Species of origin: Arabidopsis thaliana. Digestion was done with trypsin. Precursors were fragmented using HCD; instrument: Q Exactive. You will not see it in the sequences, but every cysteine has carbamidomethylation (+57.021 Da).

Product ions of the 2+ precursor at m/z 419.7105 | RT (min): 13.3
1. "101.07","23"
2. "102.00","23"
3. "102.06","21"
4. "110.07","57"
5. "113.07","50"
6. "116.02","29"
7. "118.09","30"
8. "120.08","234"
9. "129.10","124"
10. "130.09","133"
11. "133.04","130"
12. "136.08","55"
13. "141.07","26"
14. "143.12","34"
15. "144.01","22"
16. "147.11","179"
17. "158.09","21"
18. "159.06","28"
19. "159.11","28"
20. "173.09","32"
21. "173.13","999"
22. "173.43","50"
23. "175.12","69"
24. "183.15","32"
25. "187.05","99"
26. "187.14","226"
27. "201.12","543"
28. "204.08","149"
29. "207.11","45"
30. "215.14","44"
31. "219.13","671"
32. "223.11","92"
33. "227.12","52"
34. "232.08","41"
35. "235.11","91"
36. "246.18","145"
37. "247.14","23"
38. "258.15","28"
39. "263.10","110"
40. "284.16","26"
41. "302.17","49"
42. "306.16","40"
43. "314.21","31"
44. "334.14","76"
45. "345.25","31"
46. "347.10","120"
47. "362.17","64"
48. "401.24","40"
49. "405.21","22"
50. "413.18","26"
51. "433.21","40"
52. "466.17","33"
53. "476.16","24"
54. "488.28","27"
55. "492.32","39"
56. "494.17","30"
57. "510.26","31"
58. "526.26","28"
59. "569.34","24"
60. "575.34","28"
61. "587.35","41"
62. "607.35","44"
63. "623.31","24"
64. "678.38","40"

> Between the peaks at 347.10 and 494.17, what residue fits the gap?
The gap is 147.07, which matches phenylalanine (F), residue mass 147.07.

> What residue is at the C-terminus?
Lysine, symbol K.

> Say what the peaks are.
147.11 = y(1) +K | 246.18 = y(2) +V | 345.25 = y(3) +V | 492.32 = y(4) +F | 607.35 = y(5) +D | 678.38 = y(6) +A | 232.08 = b(2) +CA | 347.10 = b(3) +D | 494.17 = b(4) +F | 129.10 = y(1)-H2O | 130.09 = y(1)-NH3 | 476.16 = b(4)-H2O | 133.04 = a(1) | 204.08 = a(2) | 466.17 = a(4) | 334.14 = internal-ADF | 362.17 = internal-DFV | 433.21 = internal-ADFV | 120.08 = F immonium

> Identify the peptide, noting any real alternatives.
CADFVVK
P(correct): 0.99

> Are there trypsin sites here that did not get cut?
Missed sites: 0.